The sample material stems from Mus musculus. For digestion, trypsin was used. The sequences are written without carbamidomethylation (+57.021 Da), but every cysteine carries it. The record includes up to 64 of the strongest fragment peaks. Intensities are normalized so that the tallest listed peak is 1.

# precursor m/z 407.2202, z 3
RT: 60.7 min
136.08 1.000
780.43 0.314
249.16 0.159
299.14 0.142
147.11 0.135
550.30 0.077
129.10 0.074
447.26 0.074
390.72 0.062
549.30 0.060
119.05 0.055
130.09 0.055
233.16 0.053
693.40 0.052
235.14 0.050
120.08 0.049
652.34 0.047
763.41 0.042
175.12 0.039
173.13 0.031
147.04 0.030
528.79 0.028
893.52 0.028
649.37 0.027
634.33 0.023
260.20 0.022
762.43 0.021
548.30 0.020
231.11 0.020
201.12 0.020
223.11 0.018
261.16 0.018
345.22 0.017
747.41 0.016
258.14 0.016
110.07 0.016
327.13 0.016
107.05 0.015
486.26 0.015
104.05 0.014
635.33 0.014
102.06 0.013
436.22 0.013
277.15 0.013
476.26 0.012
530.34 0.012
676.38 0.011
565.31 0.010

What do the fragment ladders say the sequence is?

For precursor m/z 407.2202 and charge 3+: neutral mass 1218.639 Da.

Beginning at water plus a proton (19.018), read the y ions from the C-terminus:
y1 147.11: +128.09 = K
y ion 530.34: +383.23 = an open gap
y ion 693.40: +163.06 = Y
y ion 780.43: +87.03 = S
y ion 893.52: +113.09 = L/I
Beyond the last y ion, up to the whole peptide (MH+): 326.13 = possibly Y + Y

From these steps alone: [gap 326.13]LSY[gap 383.23]K. Mass does not tell L from I, so L stands for either.

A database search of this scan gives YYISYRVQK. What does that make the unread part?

- YY: calculated 326.127, observed 326.13
- RVQ: calculated 383.228, observed 383.23
The whole peptide comes to 1218.640 Da, against 1218.639 measured.

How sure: very high
Fragment assignments:
136.08  imm(Y)
780.43  y6
249.16  int YI-28
299.14  a2
147.11  y1
129.10  y1-18
447.26  y7^2
390.72  y6^2
130.09  y1-17
693.40  y5
763.41  y6-17
173.13  int IS-28
528.79  y8^2
893.52  y7
762.43  y6-18
201.12  int IS
258.14  y2-17
327.13  b2
277.15  int YI
530.34  y4
676.38  y5-17